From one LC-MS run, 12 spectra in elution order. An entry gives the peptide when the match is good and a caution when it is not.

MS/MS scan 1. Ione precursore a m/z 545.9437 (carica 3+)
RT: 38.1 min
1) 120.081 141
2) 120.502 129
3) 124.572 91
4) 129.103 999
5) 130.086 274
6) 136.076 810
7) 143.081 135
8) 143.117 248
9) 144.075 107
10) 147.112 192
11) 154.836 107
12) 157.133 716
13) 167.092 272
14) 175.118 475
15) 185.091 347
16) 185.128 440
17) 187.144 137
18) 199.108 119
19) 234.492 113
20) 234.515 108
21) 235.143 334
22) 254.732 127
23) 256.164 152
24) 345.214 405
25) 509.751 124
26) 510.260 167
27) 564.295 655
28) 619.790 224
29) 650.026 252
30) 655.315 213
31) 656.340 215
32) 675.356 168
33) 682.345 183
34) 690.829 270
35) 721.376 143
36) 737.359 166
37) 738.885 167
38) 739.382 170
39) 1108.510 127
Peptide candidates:
1) ALAAAGYDVEK[Carbamidomethyl]NNSR (prob. 0.60)
2) ALAAAGYDVE[Carbamidomethyl]KNNSR (prob. 0.05)
3) none of these (prob. 0.35)
What each peak is, taking the likeliest candidate:
- immonium Y, 136.08
- a2, 157.13
- y1, 175.12
- b2, 185.13
- y12^2, 690.83
- y10^2, 619.79
- y11^2, 655.32
- y5, 675.36
- b3, 256.16
- y8^2, 509.75

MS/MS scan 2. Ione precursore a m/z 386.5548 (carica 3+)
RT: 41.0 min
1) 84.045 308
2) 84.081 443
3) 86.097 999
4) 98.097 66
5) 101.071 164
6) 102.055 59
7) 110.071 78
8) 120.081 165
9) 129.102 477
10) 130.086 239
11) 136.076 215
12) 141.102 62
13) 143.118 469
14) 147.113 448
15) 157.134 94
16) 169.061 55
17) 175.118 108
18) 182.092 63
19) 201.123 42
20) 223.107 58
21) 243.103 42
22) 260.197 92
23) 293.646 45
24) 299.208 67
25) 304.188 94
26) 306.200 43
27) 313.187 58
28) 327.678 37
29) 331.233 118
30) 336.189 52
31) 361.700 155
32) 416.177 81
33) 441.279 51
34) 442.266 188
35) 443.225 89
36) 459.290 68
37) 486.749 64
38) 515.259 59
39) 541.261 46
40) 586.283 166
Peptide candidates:
1) [Carbamidomethyl]-LKGDDLQAIK (prob. 0.50)
2) LK[Carbamidomethyl]GDDLQAIK (prob. 0.10)
3) LKGDD[Carbamidomethyl]LQAIK (prob. 0.05)
4) LKGD[Carbamidomethyl]DLQAIK (prob. 0.05)
5) none of these (prob. 0.30)
What each peak is, taking the likeliest candidate:
- immonium L/I, 86.10
- y1-18, 129.10
- a1, 143.12
- y1, 147.11
- immonium K-17, 84.08
- immonium Q-17, 84.05
- y1-17, 130.09
- y4-17, 442.27
- b5, 586.28
- immonium Q, 101.07
- y3, 331.23
- y2, 260.20
- internal-KGDD, 416.18
- y4, 459.29
- b2, 299.21
- b2-18^2, 141.10
- internal-LQA, 313.19
- y4-18, 441.28
- b5^2, 293.65

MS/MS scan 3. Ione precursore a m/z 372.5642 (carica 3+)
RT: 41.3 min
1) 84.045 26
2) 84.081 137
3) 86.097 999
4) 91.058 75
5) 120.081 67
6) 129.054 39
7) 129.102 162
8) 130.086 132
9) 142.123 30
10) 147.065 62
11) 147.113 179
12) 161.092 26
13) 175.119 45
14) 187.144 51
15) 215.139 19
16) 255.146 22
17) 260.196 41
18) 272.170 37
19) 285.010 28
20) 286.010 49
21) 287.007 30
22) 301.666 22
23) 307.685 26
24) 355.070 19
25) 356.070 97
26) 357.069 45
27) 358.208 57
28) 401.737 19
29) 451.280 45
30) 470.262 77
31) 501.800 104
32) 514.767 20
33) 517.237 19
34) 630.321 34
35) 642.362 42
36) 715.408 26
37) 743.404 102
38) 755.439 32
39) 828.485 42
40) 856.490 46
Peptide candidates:
1) ITSD[Carbamidomethyl]RLLIK (prob. 0.70)
2) none of these (prob. 0.30)
What each peak is:
- immonium L/I, 86.10
- y1, 147.11
- y1-18, 129.10
- immonium K-17, 84.08
- y1-17, 130.09
- y8^2, 501.80
- b6, 743.40
- y3^2, 187.14
- b7, 856.49
- y7^2, 451.28
- y2, 260.20
- b5, 630.32
- a6, 715.41
- internal-TSD[Carbamidomethyl]R, 517.24
- b2, 215.14

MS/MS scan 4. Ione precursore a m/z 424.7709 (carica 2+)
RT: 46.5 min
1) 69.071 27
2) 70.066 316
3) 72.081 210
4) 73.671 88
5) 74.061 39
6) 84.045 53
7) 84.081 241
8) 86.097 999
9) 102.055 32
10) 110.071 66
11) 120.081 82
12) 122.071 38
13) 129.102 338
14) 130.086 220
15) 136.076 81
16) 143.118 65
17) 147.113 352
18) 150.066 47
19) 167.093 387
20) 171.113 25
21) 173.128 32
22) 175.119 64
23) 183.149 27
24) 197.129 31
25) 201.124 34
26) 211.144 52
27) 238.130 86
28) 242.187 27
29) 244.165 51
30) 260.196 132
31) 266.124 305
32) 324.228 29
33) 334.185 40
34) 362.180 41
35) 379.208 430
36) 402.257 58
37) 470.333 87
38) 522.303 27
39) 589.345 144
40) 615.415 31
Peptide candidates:
1) [Carbamidomethyl]-HAIPIIK (prob. 0.25)
2) H[Carbamidomethyl]AIPIIK (prob. 0.05)
3) none of these (prob. 0.70)
What each peak is, taking the likeliest candidate:
- immonium L/I, 86.10
- b3, 379.21
- a1, 167.09
- y1, 147.11
- y1-18, 129.10
- immonium P, 70.07
- b2, 266.12
- immonium K-17, 84.08
- y1-17, 130.09
- b5, 589.35
- y2, 260.20
- y4, 470.33
- a2, 238.13
- immonium H, 110.07
- internal-IP, 211.14
- internal-IPI, 324.23
- internal-IP-28, 183.15
- y2-18, 242.19

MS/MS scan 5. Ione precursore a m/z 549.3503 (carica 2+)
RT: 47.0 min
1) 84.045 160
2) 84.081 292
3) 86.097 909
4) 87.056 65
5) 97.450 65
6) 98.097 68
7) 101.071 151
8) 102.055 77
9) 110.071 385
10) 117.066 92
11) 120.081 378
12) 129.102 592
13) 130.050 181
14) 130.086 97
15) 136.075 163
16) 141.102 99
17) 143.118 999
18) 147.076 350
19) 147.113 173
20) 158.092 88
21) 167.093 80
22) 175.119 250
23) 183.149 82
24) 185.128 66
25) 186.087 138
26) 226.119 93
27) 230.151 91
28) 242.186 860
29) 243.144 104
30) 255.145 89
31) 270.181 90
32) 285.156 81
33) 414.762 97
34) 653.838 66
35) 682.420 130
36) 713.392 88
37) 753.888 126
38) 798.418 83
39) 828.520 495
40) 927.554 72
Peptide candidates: not identified

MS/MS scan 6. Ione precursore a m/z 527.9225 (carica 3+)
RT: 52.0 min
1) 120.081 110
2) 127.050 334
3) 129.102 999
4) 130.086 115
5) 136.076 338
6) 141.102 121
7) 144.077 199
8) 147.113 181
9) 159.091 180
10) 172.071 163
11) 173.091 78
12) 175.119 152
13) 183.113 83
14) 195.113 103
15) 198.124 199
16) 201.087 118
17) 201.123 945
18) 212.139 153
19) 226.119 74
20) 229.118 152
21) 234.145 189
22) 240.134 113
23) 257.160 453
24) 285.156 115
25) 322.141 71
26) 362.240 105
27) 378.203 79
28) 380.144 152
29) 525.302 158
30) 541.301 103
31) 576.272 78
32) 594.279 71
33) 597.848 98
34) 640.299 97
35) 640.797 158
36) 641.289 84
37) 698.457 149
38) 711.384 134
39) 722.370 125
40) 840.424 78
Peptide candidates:
1) [Carbamidomethyl]-NLQEAEEWYKSK (prob. 0.90)
PTMs: carbamidomethylation on the N-terminus | Precursor error: -0.9 ppm | Backbone bonds with an ion: 8 of 11
What each peak is:
- y1-18, 129.10
- a2, 257.16
- immonium Y, 136.08
- a1, 144.08
- y2, 234.15
- y1, 147.11
- immonium W, 159.09
- b1, 172.07
- y10-17^2, 640.80
- y4, 525.30
- y5, 711.38
- b2, 285.16
- y1-17, 130.09
- y3, 362.24
- y10-18^2, 640.30
- y6, 840.42
- y9-18^2, 576.27

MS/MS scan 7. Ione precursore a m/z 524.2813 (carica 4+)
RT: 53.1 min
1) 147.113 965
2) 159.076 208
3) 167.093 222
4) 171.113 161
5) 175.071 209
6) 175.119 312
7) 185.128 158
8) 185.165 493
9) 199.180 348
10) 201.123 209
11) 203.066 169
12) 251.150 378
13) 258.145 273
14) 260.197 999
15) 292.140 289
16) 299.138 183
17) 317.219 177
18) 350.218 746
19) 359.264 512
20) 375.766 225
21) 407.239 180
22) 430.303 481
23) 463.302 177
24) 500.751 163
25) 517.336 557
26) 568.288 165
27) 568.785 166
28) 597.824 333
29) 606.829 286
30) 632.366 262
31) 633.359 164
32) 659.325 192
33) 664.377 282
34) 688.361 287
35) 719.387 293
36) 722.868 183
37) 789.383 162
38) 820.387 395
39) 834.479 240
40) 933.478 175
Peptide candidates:
1) VIHLSNLPH[Carbamidomethyl]SGYSDSAVLK (prob. 0.70)
2) none of these (prob. 0.30)
What each peak is:
- y2, 260.20
- y1, 147.11
- b3, 350.22
- y5, 517.34
- y3, 359.26
- a2, 185.17
- y4, 430.30
- internal-IH, 251.15
- b11-18^2, 597.82
- y7, 719.39
- internal-PH[Carbamidomethyl], 292.14
- b12^2, 688.36
- b11^2, 606.83
- b6, 664.38
- internal-SAV, 258.15
- y6, 632.37
- internal-SD-28, 175.07
- internal-LS, 201.12
- internal-SA, 159.08
- y12^2, 659.33
- b13-18^2, 722.87
- b4, 463.30
- internal-SD, 203.07
- b14^2, 789.38
- internal-AV, 171.11

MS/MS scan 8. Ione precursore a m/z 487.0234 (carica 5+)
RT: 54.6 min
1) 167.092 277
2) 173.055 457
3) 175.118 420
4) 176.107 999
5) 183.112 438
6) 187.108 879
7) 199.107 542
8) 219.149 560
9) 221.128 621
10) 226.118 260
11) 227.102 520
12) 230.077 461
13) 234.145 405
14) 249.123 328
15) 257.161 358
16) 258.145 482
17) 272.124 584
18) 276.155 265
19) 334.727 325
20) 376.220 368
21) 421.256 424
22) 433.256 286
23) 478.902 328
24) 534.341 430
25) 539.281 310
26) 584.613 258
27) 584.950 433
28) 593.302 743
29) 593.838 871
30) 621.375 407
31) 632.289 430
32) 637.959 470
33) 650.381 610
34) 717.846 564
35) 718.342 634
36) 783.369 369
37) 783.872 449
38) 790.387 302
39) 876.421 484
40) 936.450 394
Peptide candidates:
1) GDVFTC[Carbamidomethyl]SVMH[Carbamidomethyl]EALHNHYTQK (prob. 0.25)
2) GDVFTC[Carbamidomethyl]SVMHEALH[Carbamidomethyl]NHYTQK (prob. 0.25)
3) GDVFTC[Carbamidomethyl]SVMHE[Carbamidomethyl]ALHNHYTQK (prob. 0.20)
4) none of these (prob. 0.30)
What each peak is, taking the likeliest candidate:
- y11^2 isotope, 718.34
- b3, 272.12
- y11^2, 717.85
- y14^2, 876.42
- y2-17, 258.15
- y15^3, 637.96
- b2, 173.06
- y12^2 isotope, 783.87
- y14^3 isotope, 584.95
- y12^2, 783.37
- y3, 376.22
- y2-18, 257.16
- y11^3, 478.90
- y4, 539.28
- y6, 790.39
- y5^3, 226.12
- y14^3, 584.61

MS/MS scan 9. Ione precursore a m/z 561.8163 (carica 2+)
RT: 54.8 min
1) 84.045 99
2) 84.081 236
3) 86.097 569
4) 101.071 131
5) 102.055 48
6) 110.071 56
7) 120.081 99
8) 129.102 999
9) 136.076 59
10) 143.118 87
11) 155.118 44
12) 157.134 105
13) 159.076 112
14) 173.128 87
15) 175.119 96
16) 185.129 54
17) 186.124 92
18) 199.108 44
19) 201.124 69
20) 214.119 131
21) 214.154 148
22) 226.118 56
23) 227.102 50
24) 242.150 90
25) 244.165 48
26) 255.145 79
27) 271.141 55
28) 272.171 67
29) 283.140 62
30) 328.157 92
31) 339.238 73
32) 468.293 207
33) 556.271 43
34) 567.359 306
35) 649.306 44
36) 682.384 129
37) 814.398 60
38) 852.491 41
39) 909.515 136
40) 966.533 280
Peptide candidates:
1) [Carbamidomethyl]-VGGGIDVPVPR (prob. 0.85)
2) none of these (prob. 0.15)
PTMs: carbamidomethylation on the N-terminus | Precursor error: -1.1 ppm | Backbone bonds with an ion: 9 of 10 | Source protein: Far upstream element-binding protein 2 (Khsrp, Q3U0V1)
What each peak is:
- a1, 129.10
- immonium L/I, 86.10
- y5, 567.36
- y10, 966.53
- y4, 468.29
- y9, 909.52
- b2, 214.12
- y6, 682.38
- y1, 175.12
- b4, 328.16
- a2, 186.12
- y2-17, 255.15
- y2, 272.17
- b3, 271.14
- b6, 556.27
- y8, 852.49

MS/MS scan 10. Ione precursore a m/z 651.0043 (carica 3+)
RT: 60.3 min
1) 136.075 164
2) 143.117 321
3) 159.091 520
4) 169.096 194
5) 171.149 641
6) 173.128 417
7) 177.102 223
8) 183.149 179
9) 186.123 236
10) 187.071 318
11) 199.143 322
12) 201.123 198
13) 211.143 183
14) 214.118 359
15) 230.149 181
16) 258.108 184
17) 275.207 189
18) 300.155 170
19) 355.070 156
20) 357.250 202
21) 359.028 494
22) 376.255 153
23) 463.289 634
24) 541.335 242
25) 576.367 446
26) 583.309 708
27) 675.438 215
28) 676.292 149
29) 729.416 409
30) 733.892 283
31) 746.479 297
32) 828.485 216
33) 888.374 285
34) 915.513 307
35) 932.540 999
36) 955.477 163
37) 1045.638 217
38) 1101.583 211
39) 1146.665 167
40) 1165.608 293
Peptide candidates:
1) [Carbamidomethyl]-VGEGFEETLGEAVISTKK (prob. 0.35)
2) [Carbamidomethyl]-VGEGFEETLGEAVLSTKK (prob. 0.35)
3) none of these (prob. 0.30)
What each peak is, taking the likeliest candidate:
- y9, 932.54
- y4, 463.29
- y5, 576.37
- b2, 214.12
- y9-17, 915.51
- y7, 746.48
- b8-18, 888.37
- a2, 186.12
- y6, 675.44
- y2, 275.21
- internal-GEA, 258.11
- internal-LGE, 300.16
- y11, 1146.67
- y3, 376.26
- b6, 676.29

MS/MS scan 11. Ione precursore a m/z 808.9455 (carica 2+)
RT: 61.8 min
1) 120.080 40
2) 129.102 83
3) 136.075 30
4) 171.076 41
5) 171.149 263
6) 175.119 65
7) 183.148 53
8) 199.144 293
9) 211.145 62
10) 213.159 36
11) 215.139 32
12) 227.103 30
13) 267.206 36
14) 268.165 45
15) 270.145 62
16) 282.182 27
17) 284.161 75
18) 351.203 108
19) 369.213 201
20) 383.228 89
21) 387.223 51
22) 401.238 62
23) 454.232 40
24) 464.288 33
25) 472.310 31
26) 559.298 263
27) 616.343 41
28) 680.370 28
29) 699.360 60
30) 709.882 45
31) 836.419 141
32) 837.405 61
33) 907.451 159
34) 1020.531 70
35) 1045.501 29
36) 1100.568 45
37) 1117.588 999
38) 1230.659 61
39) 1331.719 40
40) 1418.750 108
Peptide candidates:
1) VSVTIPPGMTLLM[Oxidation]NK (prob. 0.20)
2) VSVTIPPGM[Oxidation]TLLMNK (prob. 0.10)
3) VVSTIPPGM[Oxidation]TLLMNK (prob. 0.10)
4) none of these (prob. 0.60)
What each peak is, taking the likeliest candidate:
- y10, 1117.59
- y10^2, 559.30
- b4-18, 369.21
- y1-18, 129.10
- y9, 1020.53
- internal-IP, 211.15
- y11, 1230.66
- b4, 387.22
- b3-18, 268.17
- y10-17, 1100.57
- y12, 1331.72
- internal-TI, 215.14

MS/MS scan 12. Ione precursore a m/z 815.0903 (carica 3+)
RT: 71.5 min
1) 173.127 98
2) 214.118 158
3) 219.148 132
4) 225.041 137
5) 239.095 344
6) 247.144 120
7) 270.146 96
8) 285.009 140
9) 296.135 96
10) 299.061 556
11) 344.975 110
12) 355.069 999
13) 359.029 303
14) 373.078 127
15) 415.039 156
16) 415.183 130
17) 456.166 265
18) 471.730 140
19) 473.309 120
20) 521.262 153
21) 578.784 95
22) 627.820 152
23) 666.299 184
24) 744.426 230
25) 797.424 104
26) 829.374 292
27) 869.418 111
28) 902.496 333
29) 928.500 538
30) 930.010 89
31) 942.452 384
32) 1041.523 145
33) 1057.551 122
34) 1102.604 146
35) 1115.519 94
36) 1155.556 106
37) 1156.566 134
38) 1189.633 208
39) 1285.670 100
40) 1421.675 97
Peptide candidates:
1) TH[Carbamidomethyl]C[Carbamidomethyl]PIYLVNVSSISAGDVIAAAK (prob. 0.45)
2) [Carbamidomethyl]-THC[Carbamidomethyl]PIYLVNVSSISAGDVIAAAK (prob. 0.25)
3) none of these (prob. 0.30)
What each peak is, taking the likeliest candidate:
- b7, 942.45
- y10, 902.50
- b6, 829.37
- b3, 456.17
- y8, 744.43
- y13, 1189.63
- b5, 666.30
- internal-AAA, 214.12
- b8^2, 521.26
- b10^2, 627.82
- y12, 1102.60
- b8, 1041.52
- b7^2, 471.73
- b9 isotope, 1156.57
- b6^2, 415.18
- y5, 473.31
- b9, 1155.56
- b2, 296.14

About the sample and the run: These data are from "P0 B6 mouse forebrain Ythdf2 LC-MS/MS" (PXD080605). Sample species: Mus musculus. The study identifies proteins that interact with the m6A reader Ythdf2 in newborn (P0) mouse forebrain, and asks how m6A loss changes these interactions. Forebrain lysates from Mettl14 Nestin-Cre conditional knockout and wild-type mice were immunoprecipitated with an anti-Ythdf2 antibody or with control IgG, and the bound proteins were analysed by LC-MS/MS. Experimental condition: strain: C57BL/6; material: forebrain; time: postnatal day 0; genotype: Mettl14 conditional knockout (Nestin-Cre); treatment: Ythdf2 antibody pull-down; extract: co-immunoprecipitation, in-gel digest. For digestion, trypsin was used. Instrument used: Q Exactive Plus. Fragmentation used: HCD.